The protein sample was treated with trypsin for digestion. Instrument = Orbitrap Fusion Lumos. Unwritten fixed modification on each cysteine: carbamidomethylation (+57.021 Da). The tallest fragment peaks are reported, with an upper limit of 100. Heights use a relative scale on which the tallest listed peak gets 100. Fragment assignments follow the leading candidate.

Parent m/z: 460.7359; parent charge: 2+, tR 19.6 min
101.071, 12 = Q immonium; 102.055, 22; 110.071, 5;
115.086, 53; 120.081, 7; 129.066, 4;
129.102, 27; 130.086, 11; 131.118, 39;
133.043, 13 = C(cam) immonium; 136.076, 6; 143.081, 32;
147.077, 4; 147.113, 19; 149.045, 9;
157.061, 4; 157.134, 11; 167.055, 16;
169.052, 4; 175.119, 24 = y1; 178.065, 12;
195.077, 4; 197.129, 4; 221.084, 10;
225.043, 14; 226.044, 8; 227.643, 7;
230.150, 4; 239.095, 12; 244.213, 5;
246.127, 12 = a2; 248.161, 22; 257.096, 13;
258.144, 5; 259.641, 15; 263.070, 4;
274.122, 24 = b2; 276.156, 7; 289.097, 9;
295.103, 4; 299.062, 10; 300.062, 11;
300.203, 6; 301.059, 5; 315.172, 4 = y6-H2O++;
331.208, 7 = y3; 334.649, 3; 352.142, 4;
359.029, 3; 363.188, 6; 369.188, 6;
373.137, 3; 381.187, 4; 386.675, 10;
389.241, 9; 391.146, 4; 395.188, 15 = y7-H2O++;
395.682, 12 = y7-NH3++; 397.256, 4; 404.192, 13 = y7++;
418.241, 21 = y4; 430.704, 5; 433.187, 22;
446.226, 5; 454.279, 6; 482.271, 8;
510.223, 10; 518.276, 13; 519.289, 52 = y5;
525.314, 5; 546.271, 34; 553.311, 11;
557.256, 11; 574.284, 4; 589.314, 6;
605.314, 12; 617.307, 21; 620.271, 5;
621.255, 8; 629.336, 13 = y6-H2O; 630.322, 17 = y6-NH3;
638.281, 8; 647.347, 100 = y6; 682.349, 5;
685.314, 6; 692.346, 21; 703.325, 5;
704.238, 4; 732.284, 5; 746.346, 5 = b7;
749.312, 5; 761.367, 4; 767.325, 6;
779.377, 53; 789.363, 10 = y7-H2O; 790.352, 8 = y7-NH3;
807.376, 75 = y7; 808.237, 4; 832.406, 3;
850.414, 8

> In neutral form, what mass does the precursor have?
919.457 Da, where the mass equals 2 times (m/z − 1.00728).

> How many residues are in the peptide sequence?
Residues: 8.

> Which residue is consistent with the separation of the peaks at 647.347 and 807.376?
The interval measures 160.029 and matches cysteine (C) with carbamidomethylation, residue mass 160.031.

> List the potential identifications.
1. ICQTSGVR (secure, 99%)
Likely interfering peptide: AASSSELEK [z=2] - 143.081 is b2, 147.113 is y1, 276.156 is y2, 389.241 is y3, 605.314 is y5, 692.346 is y6, 779.377 is y7, 850.414 is y8